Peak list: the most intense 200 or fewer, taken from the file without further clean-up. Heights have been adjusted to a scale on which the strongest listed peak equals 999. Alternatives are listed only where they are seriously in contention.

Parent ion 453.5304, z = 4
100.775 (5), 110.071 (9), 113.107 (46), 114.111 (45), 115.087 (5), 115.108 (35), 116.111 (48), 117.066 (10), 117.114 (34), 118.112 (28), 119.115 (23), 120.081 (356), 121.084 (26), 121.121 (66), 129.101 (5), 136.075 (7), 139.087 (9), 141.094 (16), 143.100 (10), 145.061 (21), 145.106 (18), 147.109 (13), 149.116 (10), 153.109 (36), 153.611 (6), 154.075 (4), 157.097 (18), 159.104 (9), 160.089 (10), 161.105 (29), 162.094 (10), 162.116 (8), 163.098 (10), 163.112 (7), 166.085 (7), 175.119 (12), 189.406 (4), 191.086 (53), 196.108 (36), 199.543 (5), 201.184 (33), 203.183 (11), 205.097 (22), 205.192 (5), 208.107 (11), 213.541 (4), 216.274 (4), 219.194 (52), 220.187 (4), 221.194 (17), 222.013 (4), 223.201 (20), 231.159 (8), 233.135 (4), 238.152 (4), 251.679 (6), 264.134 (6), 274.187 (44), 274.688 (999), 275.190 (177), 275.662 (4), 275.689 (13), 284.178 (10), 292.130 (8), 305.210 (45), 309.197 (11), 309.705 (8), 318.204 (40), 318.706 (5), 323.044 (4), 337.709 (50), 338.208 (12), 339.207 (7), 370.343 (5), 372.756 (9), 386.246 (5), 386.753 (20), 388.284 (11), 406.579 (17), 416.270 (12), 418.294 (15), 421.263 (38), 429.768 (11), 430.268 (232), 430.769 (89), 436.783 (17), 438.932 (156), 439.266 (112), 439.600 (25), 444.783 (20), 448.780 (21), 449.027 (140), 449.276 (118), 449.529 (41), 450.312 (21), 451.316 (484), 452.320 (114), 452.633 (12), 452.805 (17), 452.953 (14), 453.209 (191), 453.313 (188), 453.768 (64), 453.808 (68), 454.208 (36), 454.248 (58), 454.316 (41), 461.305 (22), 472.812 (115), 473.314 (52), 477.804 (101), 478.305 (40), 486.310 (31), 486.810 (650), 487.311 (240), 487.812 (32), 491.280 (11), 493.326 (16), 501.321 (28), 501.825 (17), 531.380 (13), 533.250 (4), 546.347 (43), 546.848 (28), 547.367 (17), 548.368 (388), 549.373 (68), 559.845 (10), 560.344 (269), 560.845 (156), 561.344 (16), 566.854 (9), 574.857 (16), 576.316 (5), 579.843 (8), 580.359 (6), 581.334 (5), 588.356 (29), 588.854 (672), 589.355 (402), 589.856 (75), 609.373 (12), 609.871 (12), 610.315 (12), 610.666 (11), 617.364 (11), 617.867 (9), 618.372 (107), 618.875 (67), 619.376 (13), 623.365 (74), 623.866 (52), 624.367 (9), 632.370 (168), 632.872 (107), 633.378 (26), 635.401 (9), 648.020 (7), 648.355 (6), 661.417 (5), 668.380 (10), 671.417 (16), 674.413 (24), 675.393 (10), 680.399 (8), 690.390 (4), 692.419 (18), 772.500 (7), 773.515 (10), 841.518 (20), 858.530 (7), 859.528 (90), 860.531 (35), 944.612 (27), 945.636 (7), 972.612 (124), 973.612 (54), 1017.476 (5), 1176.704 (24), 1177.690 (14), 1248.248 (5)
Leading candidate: [+304.2054]-RPTLSLFGSPK[+304.2054] 0.99
Theoretical neutral mass: 1810.0926 Da
Mass error: -0.1 ppm
Explained intensity: 71%
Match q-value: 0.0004
Precursor neutral mass: 1810.092 Da
Interpreted peaks:
ion	m/z
tag reporter	113.107
tag reporter	114.111
tag reporter	115.108
tag reporter	116.111
internal-GS-CO	117.066
tag reporter	117.114
tag reporter	118.112
tag reporter	119.115
tag reporter	121.121
internal-GS	145.061
internal-FG	205.097
b1++	231.159
y2++	274.688
y2++ isotope	275.190
y2++ 2nd isotope	275.689
internal-FGS	292.130
tag ion	305.210
y3-H2O++	309.197
y3++	318.204
y3++ isotope	318.706
y4-H2O++	337.709
y4-H2O++ isotope	338.208
b4++	386.753
b5-H2O++	421.263
b5++	430.268
b5++ isotope	430.769
precursor-H2O++++	449.027
precursor-NH3++++	449.276
precursor-NH3++++ isotope	449.529
y1	451.316
y1 isotope	452.320
b6-H2O++	477.804
b6-H2O++ isotope	478.305
b6++	486.810
b6++ isotope	487.311
b6++ 2nd isotope	487.812
y2	548.368
y2 isotope	549.373
b7++	560.344
b7++ isotope	560.845
b7++ 2nd isotope	561.344
b8-H2O++	579.843
b8++	588.854
b8++ isotope	589.355
b8++ 2nd isotope	589.856
y3-NH3	618.372
y3-NH3 isotope	619.376
b9-H2O++	623.365
b9-H2O++ isotope	623.866
b9-H2O++ 2nd isotope	624.367
b9++	632.370
b9++ isotope	632.872
b9++ 2nd isotope	633.378
y3	635.401
y4-H2O	674.413
y4-NH3	675.393
y4	692.419
b4	772.500
b5-H2O	841.518
b5	859.528
b5 isotope	860.531
a6	944.612
b6	972.612
b6 isotope	973.612
b8	1176.704

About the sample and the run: Species: Phaeodactylum tricornutum. Digestion enzyme: trypsin. The peptides were measured on LTQ Orbitrap Velos.